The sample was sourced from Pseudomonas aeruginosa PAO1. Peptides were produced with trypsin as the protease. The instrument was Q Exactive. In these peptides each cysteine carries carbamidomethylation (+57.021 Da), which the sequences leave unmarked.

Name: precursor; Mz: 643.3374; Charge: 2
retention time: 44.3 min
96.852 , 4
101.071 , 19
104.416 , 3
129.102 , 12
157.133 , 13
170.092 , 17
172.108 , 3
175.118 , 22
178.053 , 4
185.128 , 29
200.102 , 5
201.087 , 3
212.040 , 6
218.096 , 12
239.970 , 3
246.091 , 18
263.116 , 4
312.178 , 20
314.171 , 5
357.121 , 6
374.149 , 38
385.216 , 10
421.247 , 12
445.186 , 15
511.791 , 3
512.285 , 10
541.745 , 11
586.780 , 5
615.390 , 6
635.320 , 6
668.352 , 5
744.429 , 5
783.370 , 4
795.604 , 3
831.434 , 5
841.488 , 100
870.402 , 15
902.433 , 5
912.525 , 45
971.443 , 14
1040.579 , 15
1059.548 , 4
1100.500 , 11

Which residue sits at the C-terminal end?
R = arginine.

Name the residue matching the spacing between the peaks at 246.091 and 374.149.
Difference 128.058, in line with glutamine (Q) (residue mass 128.059).

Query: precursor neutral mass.
1284.660 Da, from (m/z − 1.00728) × 2.

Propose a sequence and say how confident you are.
NMQAPEAVAAKR
How sure: high, 99%
Alternative assignments: none

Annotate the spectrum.
841.488 = y8, 912.525 = y9, 374.149 = b3, 175.118 = y1, 101.071 = imm Q, 246.091 = b2, 445.186 = b4, 1040.579 = y10, 218.096 = a2, 421.247 = y8^2, 512.285 = y10-17^2, 615.390 = y6, 357.121 = b3-17, 200.102 = int QA, 744.429 = y7, 511.791 = y10-18^2, 201.087 = int EA, 172.108 = int QA-28
Probable second peptide in the scan: LAETSDLQDHR [z=2] - 185.128 = b2, 312.178 = y2, 314.171 = b3, 783.370 = y6, 870.402 = y7, 1100.500 = y9